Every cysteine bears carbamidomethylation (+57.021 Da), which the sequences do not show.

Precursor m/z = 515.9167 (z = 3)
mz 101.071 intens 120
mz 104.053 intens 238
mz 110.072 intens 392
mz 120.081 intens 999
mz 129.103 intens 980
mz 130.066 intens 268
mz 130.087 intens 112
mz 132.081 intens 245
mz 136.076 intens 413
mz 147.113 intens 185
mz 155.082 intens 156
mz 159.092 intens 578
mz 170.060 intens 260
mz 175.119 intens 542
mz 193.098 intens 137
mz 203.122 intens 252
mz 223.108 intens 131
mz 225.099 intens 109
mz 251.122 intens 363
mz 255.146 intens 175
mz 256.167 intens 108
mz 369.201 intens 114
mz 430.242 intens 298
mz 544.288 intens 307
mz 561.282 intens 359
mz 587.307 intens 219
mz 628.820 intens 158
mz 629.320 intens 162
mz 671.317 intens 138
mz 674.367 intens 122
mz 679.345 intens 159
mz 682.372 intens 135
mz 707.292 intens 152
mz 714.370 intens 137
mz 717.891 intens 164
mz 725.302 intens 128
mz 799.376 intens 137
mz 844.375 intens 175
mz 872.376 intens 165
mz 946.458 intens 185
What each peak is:
m/z 104.053: imm M
m/z 120.081: imm F
m/z 136.076: imm Y
m/z 175.119: y1
m/z 255.146: y2-NH3
m/z 430.242: y4
m/z 561.282: y5
m/z 674.367: y6
m/z 707.292: b6-H2O
m/z 725.302: b6
m/z 844.375: a7
m/z 872.376: b7
Best match: RACYSSFLMASPR (highly likely)
Modifications: only the fixed ones
Chemical formula: C66H104N20O19S2
Calculated monoisotopic mass: 1544.7228 Da
Share of listed intensity explained: 37%
Backbone bonds with an ion: 5 of 12
Protein match: U5 small nuclear ribonucleoprotein component (NCU02572, Q7SHP3)
Protein positions: 829-841
Residues the ladder does not order: R1-S6, A10-P12

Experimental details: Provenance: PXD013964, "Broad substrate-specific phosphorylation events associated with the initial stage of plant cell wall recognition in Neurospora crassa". Sample origin: Neurospora crassa. The sample: strain: FGSC 2489; genotype: wild type; medium: Vogel's salts, pre-grown on 2% sucrose; treatment: D-xylose; dose: 2 mM; time: 2 minute. Digestion of the proteins employed trypsin. Analysis was carried out on Q Exactive.